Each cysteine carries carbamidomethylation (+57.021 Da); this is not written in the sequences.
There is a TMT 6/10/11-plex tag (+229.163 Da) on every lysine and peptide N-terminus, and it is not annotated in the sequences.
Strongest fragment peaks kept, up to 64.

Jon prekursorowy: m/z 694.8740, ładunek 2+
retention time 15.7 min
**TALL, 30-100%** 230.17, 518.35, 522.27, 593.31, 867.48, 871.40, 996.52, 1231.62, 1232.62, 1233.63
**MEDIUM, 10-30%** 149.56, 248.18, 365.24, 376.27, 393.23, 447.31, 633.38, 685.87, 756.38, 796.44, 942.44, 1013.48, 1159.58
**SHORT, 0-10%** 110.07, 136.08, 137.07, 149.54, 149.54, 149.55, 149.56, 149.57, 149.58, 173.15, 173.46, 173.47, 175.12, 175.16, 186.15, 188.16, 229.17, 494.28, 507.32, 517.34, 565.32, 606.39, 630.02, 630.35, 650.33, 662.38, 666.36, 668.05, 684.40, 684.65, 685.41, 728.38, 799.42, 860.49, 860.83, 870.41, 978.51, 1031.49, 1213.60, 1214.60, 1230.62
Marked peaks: 376.27 (y1 +K) | 447.31 (y2 +A) | 518.35 (y3 +A) | 633.38 (y4 +D) | 796.44 (y5 +Y) | 867.48 (y6 +A) | 996.52 (y7 +E) | 393.23 (b1 +Y) | 522.27 (b2 +E) | 593.31 (b3 +A) | 756.38 (b4 +Y) | 871.40 (b5 +D) | 942.44 (b6 +A) | 1013.48 (b7 +A) | 978.51 (y7-H2O) | 365.24 (a1) | 494.28 (a2) | 565.32 (a3) | 728.38 (a4) | 685.87 (p-H2O^2) | 136.08 (immonium Y) | 230.17 (intact tag)
Likeliest peptide: YEAYDAAK
How sure: 0.99
Error: -3.9 ppm | Intensity explained: 57% | Source protein: Fatty acid synthase subunit alpha (CTHT_0037740, G0S866) | Location: 65-72 | Species: Chaetomium thermophilum | Neutral mass: 1387.733 Da | Order taken from the database: none

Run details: The sample analysed here came from Thermochaetoides thermophila. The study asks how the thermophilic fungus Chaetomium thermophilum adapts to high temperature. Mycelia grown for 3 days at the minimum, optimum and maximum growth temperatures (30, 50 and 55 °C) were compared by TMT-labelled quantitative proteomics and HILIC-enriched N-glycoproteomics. Proteolysis: trypsin. The peptide ions were fragmented by HCD; the mass spectrometer was Q Exactive Plus.